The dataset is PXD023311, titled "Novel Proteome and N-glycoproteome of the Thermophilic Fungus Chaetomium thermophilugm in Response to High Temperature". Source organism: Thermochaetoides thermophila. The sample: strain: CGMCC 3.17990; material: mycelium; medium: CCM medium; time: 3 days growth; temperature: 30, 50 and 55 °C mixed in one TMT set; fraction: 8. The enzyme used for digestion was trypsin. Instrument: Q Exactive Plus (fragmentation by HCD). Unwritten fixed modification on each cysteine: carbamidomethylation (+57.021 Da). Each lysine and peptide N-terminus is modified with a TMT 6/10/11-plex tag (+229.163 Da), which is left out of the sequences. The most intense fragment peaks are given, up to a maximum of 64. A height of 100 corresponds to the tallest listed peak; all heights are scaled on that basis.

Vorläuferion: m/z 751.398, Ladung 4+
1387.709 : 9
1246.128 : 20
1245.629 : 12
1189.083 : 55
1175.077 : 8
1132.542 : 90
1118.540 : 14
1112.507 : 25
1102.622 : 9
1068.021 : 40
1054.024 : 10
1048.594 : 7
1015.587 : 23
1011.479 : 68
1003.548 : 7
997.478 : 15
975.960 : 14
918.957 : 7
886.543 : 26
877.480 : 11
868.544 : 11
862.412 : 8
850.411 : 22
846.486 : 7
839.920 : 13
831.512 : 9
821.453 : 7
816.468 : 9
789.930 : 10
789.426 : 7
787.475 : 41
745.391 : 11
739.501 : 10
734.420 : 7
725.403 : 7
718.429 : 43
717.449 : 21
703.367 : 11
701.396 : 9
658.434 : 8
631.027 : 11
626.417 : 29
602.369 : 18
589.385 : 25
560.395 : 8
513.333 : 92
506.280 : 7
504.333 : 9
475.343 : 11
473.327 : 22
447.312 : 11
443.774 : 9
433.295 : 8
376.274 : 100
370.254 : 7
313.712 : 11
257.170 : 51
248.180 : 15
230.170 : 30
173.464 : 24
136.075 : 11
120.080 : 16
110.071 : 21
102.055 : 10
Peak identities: immonium E (102.06), immonium H (110.07), immonium F (120.08), cleaved tag (230.17), y2(2+) (257.17), y3(2+) (313.71), y4(2+) (370.25), y1 (376.27), b2 (506.28), y2 (513.33), y3 (626.42), y14(3+) (631.03), y4 (739.50), y12(2+) (846.49), b5 (850.41), y5 (868.54), b14(2+) (975.96), b6 (997.48), y15(2+) (1003.55), b15(2+) (1011.48), b16(2+) (1068.02), b7 (1112.51), b17(2+) (1132.54), b18(2+) (1189.08), b19(2+) (1245.63), b19(2+)+i (1246.13)
Interpretation: FEQTDFDAQPRPW(+31.99)AAIELIHK 80%